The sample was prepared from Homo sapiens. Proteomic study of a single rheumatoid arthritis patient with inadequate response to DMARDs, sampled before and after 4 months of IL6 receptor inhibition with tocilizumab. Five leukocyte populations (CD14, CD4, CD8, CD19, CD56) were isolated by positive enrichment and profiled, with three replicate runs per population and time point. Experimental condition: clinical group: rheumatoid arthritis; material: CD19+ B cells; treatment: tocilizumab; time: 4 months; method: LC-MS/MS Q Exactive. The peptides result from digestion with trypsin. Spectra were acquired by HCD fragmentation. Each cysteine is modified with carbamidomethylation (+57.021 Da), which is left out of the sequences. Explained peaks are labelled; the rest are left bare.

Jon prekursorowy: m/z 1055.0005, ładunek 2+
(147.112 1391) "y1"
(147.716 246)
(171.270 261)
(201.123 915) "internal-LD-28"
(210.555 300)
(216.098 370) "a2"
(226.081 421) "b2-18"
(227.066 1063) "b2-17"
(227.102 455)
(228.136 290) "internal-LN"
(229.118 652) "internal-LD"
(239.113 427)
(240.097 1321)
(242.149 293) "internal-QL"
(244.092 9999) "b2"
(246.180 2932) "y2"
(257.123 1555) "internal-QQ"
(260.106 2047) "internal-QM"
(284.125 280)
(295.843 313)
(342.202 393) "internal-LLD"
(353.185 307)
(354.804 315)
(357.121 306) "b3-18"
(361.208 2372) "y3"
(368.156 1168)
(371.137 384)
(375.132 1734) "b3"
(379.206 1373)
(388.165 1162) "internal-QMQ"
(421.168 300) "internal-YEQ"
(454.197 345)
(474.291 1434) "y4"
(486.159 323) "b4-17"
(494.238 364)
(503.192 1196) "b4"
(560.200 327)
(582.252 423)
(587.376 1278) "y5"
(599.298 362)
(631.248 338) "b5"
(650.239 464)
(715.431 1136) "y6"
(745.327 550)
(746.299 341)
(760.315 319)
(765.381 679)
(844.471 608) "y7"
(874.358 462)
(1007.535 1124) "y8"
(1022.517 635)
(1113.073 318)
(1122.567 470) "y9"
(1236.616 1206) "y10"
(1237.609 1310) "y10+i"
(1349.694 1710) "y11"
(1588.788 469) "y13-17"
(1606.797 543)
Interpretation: DQMQQQLNDYEQLLDVK via the M+1 peak
Reliability: strong
Alternatives: none in contention
PTMs: none
Matched intensity: 75%
Bonds covered: 15 of 16
From protein: Lamin-B1 (LMNB1, P20700)
Location: 351-367
Precursor neutral mass: 2107.986 Da (M+1 peak)